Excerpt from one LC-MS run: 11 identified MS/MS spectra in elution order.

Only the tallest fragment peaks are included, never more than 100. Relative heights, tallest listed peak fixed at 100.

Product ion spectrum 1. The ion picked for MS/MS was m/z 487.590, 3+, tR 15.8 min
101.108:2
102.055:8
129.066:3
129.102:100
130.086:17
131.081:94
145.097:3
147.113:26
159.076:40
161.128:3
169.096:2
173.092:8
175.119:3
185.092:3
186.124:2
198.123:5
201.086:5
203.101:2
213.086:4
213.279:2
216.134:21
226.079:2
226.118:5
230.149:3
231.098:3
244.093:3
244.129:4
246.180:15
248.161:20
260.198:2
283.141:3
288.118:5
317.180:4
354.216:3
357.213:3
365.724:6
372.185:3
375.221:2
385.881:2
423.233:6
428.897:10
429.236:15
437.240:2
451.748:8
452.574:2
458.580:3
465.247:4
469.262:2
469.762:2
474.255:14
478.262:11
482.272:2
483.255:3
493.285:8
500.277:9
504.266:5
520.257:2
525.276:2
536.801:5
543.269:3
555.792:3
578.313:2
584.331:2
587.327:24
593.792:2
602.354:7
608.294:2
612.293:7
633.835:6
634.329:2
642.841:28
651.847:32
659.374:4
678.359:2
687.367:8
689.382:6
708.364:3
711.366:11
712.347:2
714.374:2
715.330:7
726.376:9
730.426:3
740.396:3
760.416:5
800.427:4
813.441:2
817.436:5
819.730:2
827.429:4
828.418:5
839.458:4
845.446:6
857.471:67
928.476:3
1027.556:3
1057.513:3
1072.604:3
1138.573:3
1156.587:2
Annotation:
101.108	K immonium
102.055	E immonium
129.066	internal-AG
129.102	y1-H2O
130.086	y1-NH3
131.081	a2
147.113	y1
159.076	b2
169.096	internal-PA
173.092	internal-AE-CO
186.124	internal-GK
198.123	internal-SK-H2O
201.086	internal-AE
203.101	internal-ET-CO
213.086	internal-ET-H2O
216.134	internal-SK
226.118	internal-PAG
231.098	internal-ET
246.180	y2
288.118	b3
317.180	internal-TSK
354.216	internal-KPAG
357.213	y3-H2O
375.221	y3
429.236	y8^2
458.580	y13^3
483.255	internal-PAGKE
493.285	y9^2
504.266	y4
536.801	y10^2
587.327	y11^2
608.294	b12^2
612.293	internal-PAGKEE
642.841	y12-H2O^2
651.847	y12^2
678.359	y13-H2O^2
687.367	y13^2
689.382	y6
760.416	y7
839.458	y8-H2O
857.471	y8
1072.604	y10
Top hit: SAETSKPAGKEEVK
Match confidence: near certain
Not ruled out: n/a

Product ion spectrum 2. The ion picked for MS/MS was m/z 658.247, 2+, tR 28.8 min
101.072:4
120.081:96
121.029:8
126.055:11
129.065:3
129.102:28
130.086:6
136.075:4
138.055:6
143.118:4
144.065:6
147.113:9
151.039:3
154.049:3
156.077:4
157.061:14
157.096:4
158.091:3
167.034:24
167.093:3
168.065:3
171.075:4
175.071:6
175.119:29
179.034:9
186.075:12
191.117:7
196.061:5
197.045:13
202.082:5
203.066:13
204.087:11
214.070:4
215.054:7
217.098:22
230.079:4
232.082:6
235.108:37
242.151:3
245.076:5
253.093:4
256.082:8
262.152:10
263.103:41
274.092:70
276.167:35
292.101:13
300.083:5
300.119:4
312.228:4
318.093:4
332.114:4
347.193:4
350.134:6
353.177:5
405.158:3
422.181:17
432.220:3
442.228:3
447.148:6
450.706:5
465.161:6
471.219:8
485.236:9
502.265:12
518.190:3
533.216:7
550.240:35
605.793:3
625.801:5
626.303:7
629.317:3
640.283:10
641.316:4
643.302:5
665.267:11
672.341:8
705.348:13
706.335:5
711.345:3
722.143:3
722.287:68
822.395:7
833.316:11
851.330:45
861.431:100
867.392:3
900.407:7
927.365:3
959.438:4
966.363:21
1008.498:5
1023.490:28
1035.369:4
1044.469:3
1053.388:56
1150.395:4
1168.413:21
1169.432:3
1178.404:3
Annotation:
101.072	Q immonium
120.081	F immonium
158.091	y1-NH3
175.071	internal-DS-CO
175.119	y1
203.066	internal-DS
235.108	a2
245.076	internal-DE
262.152	y2
263.103	b2
300.083	internal-DSD-H2O
318.093	internal-DSD
350.134	b3
405.158	y3-NH3
422.181	y3
447.148	b4-H2O
465.161	b4
518.190	y9-H2O^2
533.216	y4-NH3
550.240	y4
665.267	y5
722.287	y6
833.316	y7-H2O
851.330	y7
966.363	y8
1035.369	y9-H2O
1053.388	y9
1150.395	y10-H2O
1168.413	y10
Top hit: FDSDEGDQC[Carbamidomethyl]SR
Match confidence: near certain
Not ruled out: n/a

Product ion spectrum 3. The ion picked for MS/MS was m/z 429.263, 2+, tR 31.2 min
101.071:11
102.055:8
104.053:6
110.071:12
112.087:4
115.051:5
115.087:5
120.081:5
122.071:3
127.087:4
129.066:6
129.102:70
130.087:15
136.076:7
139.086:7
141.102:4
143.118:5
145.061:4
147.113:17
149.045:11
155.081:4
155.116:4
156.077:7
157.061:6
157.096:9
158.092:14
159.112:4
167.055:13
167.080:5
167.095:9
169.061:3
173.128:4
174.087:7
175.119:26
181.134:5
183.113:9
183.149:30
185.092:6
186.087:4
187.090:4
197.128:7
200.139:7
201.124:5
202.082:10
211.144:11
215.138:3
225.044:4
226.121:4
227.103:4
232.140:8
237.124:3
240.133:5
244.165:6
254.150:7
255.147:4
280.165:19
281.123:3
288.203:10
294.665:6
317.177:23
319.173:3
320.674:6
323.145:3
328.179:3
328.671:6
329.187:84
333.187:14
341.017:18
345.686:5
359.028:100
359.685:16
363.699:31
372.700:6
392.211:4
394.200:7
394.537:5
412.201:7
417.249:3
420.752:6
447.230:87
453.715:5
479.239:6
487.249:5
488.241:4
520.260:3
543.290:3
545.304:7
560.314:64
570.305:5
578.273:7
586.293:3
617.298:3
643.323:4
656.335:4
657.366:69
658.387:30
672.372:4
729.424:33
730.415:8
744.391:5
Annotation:
101.071	Q immonium
102.055	E immonium
112.087	R-NH3 immonium
158.092	y1-NH3
175.119	y1
183.113	b2-NH3
200.139	b2
288.203	y2
417.249	y3
420.752	precursor-NH3^2
545.304	y4
658.387	y5
729.424	y6
Top hit: KALQELR
Match confidence: very likely
Not ruled out: n/a

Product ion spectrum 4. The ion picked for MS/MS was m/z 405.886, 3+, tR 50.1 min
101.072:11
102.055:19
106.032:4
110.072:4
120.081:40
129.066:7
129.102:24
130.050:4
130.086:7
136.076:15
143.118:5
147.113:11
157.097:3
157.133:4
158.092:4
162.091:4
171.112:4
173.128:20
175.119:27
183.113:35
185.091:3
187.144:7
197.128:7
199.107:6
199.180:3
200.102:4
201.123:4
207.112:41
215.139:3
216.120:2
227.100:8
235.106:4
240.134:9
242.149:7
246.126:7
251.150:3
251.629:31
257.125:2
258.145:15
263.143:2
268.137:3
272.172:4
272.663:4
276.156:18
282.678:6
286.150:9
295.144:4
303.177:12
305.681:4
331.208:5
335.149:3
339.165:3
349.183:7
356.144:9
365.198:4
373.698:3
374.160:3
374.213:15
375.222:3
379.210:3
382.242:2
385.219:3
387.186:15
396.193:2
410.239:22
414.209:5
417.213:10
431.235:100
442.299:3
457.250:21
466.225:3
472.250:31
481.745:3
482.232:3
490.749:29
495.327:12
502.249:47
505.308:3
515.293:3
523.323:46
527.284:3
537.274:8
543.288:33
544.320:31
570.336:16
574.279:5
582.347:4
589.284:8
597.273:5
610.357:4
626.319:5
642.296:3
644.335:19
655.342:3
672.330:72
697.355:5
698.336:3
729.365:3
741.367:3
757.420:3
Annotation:
101.072	Q immonium
102.055	E immonium
158.092	y1-NH3
175.119	y1
216.120	y4^2
242.149	internal-LGA
257.125	internal-GAQ
263.143	b5-H2O^2
272.663	y5^2
286.150	y2-NH3
303.177	y2
374.213	y3
385.219	internal-RLD
414.209	y4-NH3
431.235	y4
472.250	b4
515.293	a5
543.288	b5
544.320	y5
644.335	a6
672.330	b6
Top hit: SRLDAELGAQR
Match confidence: near certain
Not ruled out: n/a

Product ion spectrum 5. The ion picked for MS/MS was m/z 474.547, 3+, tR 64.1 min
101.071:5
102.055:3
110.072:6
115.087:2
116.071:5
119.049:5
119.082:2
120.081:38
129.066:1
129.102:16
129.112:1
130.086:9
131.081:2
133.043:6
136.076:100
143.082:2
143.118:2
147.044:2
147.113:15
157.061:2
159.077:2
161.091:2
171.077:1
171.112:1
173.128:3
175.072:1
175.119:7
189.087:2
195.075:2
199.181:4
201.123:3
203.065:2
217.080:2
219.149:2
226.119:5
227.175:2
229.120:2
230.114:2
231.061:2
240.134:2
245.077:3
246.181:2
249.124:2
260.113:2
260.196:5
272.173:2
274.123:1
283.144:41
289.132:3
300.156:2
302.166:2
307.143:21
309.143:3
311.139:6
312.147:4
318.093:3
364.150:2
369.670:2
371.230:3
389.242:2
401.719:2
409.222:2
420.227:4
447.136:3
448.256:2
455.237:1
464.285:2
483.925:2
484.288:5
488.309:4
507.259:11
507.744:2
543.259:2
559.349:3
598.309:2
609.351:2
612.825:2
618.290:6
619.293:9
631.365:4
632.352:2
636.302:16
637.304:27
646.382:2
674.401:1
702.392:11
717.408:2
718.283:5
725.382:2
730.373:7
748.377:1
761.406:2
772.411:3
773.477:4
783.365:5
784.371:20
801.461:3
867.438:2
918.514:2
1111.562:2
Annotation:
102.055	E immonium
129.102	y1-H2O
130.086	y1-NH3
147.113	y1
175.072	a2
203.065	b2
260.196	y2
318.093	b3
371.230	y3-H2O
389.242	y3
447.136	b4
488.309	y4
559.349	y5
646.382	y6
761.406	y7
Top hit: SDDEVDDSAVELK
Match confidence: very likely
Not ruled out: n/a

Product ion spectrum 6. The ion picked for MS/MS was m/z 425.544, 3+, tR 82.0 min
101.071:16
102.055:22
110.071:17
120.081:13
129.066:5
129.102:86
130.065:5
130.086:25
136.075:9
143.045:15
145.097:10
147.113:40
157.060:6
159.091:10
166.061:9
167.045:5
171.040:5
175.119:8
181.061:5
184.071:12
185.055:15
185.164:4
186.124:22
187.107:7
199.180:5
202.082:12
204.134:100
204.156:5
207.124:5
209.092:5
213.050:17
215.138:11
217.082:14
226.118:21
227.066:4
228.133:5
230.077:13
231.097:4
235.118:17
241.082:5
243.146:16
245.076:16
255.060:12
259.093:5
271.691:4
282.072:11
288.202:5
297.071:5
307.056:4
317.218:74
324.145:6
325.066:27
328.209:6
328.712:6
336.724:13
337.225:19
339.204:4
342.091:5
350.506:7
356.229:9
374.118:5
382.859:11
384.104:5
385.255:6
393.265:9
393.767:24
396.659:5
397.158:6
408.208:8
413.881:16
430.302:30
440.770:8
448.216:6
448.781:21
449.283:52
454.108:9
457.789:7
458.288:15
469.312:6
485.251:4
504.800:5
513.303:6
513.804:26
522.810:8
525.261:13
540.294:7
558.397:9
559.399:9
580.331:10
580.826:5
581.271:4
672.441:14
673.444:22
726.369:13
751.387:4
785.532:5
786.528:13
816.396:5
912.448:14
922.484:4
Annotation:
101.071	a2
110.071	H immonium
129.066	b2
159.091	W immonium
175.119	y1
226.118	b3
288.202	y2
350.506	y7^3
382.859	y8^3
448.216	y6-NH3^2
525.261	y7^2
540.294	y4
726.369	y5
912.448	y6
Top hit: GAPHWWDHLR
Match confidence: very likely
Not ruled out: n/a

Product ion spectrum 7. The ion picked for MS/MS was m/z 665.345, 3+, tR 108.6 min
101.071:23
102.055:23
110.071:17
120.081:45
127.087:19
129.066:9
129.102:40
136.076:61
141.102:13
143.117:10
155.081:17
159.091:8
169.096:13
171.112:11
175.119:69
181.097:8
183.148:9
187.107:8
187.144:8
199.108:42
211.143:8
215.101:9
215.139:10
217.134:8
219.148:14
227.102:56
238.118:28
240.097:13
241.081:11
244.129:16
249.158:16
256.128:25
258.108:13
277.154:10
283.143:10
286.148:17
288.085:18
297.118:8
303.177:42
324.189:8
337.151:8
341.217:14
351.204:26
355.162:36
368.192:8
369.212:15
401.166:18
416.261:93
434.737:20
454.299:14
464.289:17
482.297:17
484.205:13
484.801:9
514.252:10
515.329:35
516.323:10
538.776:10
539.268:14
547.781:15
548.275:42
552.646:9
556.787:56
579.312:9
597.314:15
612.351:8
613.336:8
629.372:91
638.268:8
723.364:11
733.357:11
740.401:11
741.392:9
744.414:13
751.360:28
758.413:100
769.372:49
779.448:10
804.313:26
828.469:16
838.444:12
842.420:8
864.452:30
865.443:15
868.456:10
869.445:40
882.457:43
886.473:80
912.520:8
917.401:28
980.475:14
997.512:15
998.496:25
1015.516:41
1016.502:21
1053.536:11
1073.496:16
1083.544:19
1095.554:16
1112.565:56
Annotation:
101.071	Q immonium
102.055	E immonium
127.087	a2
155.081	b2
171.112	internal-PT-CO
175.119	y1
181.097	internal-PT-H2O
183.148	internal-LP-CO
187.144	internal-TL-CO
199.108	internal-PT
211.143	internal-LP
215.139	internal-TL
227.102	internal-PE
238.118	b3-H2O
240.097	internal-EQ-H2O
256.128	b3
258.108	internal-EQ
286.148	y2-NH3
303.177	y2
337.151	internal-PEQ-H2O
341.217	a4
351.204	b4-H2O
355.162	internal-PEQ
369.212	b4
401.166	internal-LDGD
416.261	y3
434.737	y7-H2O^2
454.299	a5
464.289	b5-H2O
482.297	b5
484.205	internal-PEQE
515.329	y4
547.781	y9-H2O^2
548.275	y9-NH3^2
556.787	y9^2
579.312	b6-H2O
612.351	y5-NH3
613.336	y10^2
629.372	y5
740.401	y6-H2O
741.392	y6-NH3
751.360	b8-H2O
758.413	y6
769.372	b8
864.452	b9-H2O
868.456	y7-H2O
869.445	y7-NH3
882.457	b9
886.473	y7
997.512	y8-H2O
998.496	y8-NH3
1015.516	y8
1112.565	y9
Top hit: GPTLLDGDLPEQENVLQR
Match confidence: near certain
Not ruled out: n/a

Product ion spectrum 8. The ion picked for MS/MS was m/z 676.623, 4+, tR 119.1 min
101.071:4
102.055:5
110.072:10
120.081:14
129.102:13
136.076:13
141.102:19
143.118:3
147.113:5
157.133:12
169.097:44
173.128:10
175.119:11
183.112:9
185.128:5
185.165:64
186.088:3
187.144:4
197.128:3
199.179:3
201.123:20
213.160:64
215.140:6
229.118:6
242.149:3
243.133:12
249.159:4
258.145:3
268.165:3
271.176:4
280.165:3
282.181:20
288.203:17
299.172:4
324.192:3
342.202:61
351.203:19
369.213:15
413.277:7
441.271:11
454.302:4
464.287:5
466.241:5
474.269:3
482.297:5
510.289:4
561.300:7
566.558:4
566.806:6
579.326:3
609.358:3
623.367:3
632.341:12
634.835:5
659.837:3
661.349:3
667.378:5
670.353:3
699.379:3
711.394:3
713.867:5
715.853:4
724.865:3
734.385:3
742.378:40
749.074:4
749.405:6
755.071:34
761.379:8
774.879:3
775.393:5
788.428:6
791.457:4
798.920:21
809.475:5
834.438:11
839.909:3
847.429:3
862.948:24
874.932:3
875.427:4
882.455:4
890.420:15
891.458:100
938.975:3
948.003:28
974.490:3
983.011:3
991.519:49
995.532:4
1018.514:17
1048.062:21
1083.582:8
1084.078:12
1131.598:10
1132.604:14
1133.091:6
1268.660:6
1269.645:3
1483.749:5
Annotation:
102.055	E immonium
110.072	H immonium
141.102	internal-PA-CO
157.133	internal-AL-CO
169.097	internal-PA
173.128	internal-LS-CO
175.119	y1
183.112	internal-LS-H2O
185.128	internal-AL
185.165	a2
186.088	internal-GGA
197.128	internal-VP
201.123	internal-LS
213.160	b2
215.140	internal-LE-CO
229.118	internal-EV
242.149	internal-GAI
243.133	internal-LE
258.145	internal-KE
268.165	internal-VPA
271.176	y2-NH3
282.181	internal-PAL
288.203	y2
299.172	internal-LGGA
324.192	b3-H2O
342.202	b3
369.213	internal-PALS
413.277	a4
441.271	b4
474.269	y4
482.297	internal-PALSL
561.300	y5
609.358	b6
632.341	y6
634.835	y11^2
661.349	y20^3
670.353	y12^2
713.867	y13^2
742.378	y14^2
755.071	y23^3
761.379	y7
798.920	y15^2
809.475	b8
834.438	y16^2
862.948	y17^2
882.455	y18-H2O^2
890.420	y8
891.458	y18^2
948.003	y19^2
983.011	y20-NH3^2
991.519	y20^2
1018.514	y9
1048.062	y21^2
1083.582	y22^2
1084.078	y22^2 13C
1131.598	y10
1268.660	y11
1483.749	y14
Top hit: VLEVPALSLGGAIGSAHLKEEASGELR
Match confidence: near certain
Not ruled out: n/a

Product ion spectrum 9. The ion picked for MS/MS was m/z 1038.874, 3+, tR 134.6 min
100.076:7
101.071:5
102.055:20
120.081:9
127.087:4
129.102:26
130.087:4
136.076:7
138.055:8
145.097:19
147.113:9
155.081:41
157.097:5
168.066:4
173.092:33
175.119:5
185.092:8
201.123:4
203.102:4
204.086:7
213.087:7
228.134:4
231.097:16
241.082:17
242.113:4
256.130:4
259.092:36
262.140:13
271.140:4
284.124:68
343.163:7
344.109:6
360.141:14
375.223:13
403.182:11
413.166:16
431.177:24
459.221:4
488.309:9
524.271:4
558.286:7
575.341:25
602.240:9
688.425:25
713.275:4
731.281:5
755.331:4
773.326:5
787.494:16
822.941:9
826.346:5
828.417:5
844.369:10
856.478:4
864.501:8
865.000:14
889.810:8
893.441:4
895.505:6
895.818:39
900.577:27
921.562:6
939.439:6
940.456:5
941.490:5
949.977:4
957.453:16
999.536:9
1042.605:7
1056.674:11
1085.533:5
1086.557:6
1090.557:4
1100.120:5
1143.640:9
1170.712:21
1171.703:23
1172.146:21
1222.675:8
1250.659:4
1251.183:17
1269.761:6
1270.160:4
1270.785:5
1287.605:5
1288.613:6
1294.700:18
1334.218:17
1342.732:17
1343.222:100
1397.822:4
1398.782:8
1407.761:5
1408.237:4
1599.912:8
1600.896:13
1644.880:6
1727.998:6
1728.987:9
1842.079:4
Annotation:
101.071	Q immonium
102.055	E immonium
129.102	y1-H2O
130.087	y1-NH3
145.097	a2
147.113	y1
155.081	b2-H2O
173.092	b2
242.113	internal-PSG
262.140	y2
271.140	internal-VNG
284.124	b3-H2O
343.163	internal-DQV
360.141	internal-TEE
375.223	y3
403.182	a4
413.166	b4-H2O
431.177	b4
459.221	internal-KSDQ
488.309	y4
575.341	y5
688.425	y6
755.331	b8-H2O
773.326	b8
787.494	y7
864.501	y16^2
865.000	y16^2 13C
900.577	y8
1056.674	y10
1170.712	y11
1269.761	y12
1334.218	y26-NH3^2
1342.732	y26^2
1397.822	y13
1599.912	y15
1727.998	y16
1728.987	y16 13C
Top hit: ATEEPSGTGSDELIKSDQVNGVLVLSLLDK
Match confidence: near certain
Not ruled out: n/a

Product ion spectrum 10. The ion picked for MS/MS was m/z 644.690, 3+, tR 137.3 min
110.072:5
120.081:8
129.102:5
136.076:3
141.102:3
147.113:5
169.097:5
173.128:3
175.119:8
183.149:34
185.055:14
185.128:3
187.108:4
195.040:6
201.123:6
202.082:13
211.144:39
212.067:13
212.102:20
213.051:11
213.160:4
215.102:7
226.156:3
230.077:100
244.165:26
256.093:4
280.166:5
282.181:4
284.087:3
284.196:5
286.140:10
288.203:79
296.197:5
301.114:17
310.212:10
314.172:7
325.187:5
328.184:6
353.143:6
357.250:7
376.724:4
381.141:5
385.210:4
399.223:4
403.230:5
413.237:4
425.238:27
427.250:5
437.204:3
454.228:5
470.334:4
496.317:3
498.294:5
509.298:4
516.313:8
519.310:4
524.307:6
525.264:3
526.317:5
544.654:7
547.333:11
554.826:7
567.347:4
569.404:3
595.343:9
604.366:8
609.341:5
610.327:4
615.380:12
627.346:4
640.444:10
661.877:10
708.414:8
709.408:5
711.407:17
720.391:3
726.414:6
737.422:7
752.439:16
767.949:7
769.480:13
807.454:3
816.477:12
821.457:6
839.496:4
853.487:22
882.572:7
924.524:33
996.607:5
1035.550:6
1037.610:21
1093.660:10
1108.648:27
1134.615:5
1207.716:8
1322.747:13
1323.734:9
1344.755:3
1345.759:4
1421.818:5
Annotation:
110.072	H immonium
141.102	internal-AP-CO
169.097	internal-AP
175.119	y1
183.149	internal-PL-CO
185.128	internal-AL
187.108	internal-VD-CO
202.082	a2
211.144	internal-PL
212.067	b2-H2O
213.051	b2-NH3
213.160	internal-LV
215.102	internal-VD
230.077	b2
282.181	internal-APL
284.087	b3-NH3
284.196	internal-VAL
286.140	internal-DVA
288.203	y2
301.114	b3
310.212	internal-PLV
314.172	internal-VDV
328.184	internal-LVD
376.724	y6^2
381.141	b4-NH3
385.210	internal-VDVA
399.223	internal-DVAL
403.230	y3
425.238	internal-PLVD
427.250	y7^2
516.313	y4
519.310	y9^2
524.307	internal-PLVDV
544.654	y15^3
554.826	y10^2
595.343	internal-PLVDVA
604.366	y11^2
610.327	b6
615.380	y5
661.877	y12^2
711.407	y13^2
752.439	y6
767.949	y14^2
816.477	y15^2
853.487	y7
924.524	y8
1037.610	y9
1108.648	y10
1207.716	y11
1322.747	y12
1421.818	y13
Top hit: DNAPLVDVALATHVLDLR
Match confidence: near certain
Not ruled out: n/a

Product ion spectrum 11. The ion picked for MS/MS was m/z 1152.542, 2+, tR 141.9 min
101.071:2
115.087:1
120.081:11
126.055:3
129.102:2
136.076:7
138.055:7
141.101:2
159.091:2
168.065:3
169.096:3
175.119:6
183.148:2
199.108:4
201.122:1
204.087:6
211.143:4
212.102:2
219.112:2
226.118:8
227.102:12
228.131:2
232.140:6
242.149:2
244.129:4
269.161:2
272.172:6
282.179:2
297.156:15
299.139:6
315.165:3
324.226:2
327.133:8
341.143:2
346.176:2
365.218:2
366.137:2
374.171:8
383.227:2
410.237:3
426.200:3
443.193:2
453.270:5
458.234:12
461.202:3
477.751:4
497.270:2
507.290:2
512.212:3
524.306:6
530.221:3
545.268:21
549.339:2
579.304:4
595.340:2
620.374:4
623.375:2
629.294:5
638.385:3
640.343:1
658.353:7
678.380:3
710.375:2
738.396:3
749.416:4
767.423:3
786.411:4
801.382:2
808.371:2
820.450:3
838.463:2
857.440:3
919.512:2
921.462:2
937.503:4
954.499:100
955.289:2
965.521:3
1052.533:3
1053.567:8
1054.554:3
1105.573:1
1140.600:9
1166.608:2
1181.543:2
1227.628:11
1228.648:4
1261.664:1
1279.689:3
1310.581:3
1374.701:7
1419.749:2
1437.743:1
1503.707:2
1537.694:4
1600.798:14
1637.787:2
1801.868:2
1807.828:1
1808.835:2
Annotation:
120.081	F immonium
136.076	Y immonium
159.091	W immonium
175.119	y1
299.139	a2
327.133	b2
426.200	b3
579.304	y4
808.371	y6
921.462	y7
1181.543	y9
1310.581	y10
1537.694	y12
1807.828	y15
1808.835	y15 13C
Top hit: YYVAGNVNLEEMLNDFWAR
Match confidence: very likely
Not ruled out: n/a
Looks chimeric with: AATAPLLEAVDNLSAFASNPEFSSVPAQISPEGR, charge 3, m/z 1152.92; its peaks: y2 232.140, b3 244.129, b4 315.165, y4 458.234, y5 545.268, b7 638.385, y6 658.353, b8 767.423, y7 786.411, b9 838.463, y8 857.440, y9 954.499, y10 1053.567, y11 1140.600, b12 1166.608, y12 1227.628, b13 1279.689, y13 1374.701, y15 1600.798, y17 1801.868

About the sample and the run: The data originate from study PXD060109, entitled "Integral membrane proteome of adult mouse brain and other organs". Material from Mus musculus was analysed. Recorded for this sample: genotype: wild type; material: bladder; extract: integral membrane fraction (carbonate-extracted); time: adult. Proteolysis: trypsin.